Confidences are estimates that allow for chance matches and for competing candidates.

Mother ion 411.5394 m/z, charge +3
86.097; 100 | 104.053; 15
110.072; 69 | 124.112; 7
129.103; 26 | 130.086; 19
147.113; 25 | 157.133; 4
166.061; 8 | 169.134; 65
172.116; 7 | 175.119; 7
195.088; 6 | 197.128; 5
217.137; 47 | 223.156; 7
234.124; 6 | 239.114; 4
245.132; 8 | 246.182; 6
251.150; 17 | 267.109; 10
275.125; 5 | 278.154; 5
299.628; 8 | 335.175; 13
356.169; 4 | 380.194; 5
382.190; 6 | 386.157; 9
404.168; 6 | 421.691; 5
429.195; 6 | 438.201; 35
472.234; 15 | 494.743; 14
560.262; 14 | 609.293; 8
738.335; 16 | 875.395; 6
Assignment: LMLHEHHGMK
Estimated probability: 99%
Matched intensity: 80%
Peptide ends: one end was not made by the enzyme
Stretches of unproven order: none
Labelled peaks:
86.097; 100 "immonium L/I" | 104.053; 15 "immonium M"
110.072; 69 "immonium H" | 124.112; 7 "n/a"
129.103; 26 "y1-H2O" | 130.086; 19 "y1-NH3"
147.113; 25 "y1" | 157.133; 4 "n/a"
166.061; 8 "n/a" | 169.134; 65 "n/a"
172.116; 7 "n/a" | 175.119; 7 "n/a"
195.088; 6 "int(HG)" | 197.128; 5 "n/a"
217.137; 47 "a2" | 223.156; 7 "int(LH-CO)"
234.124; 6 "n/a" | 239.114; 4 "int(HE-CO)"
245.132; 8 "b2" | 246.182; 6 "n/a"
251.150; 17 "int(LH)" | 267.109; 10 "int(HE)"
275.125; 5 "int(HH)" | 278.154; 5 "y2"
299.628; 8 "n/a" | 335.175; 13 "y3"
356.169; 4 "n/a" | 380.194; 5 "int(LHE)"
382.190; 6 "int(MLH)" | 386.157; 9 "int(HEH-H2O)"
404.168; 6 "int(HEH)" | 421.691; 5 "n/a"
429.195; 6 "y7-H2O²⁺" | 438.201; 35 "y7²⁺"
472.234; 15 "y4" | 494.743; 14 "y8²⁺"
560.262; 14 "y9²⁺" | 609.293; 8 "y5"
738.335; 16 "y6" | 875.395; 6 "y7"

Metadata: Proteolytic enzyme: trypsin. The experiment used HCD for fragmentation.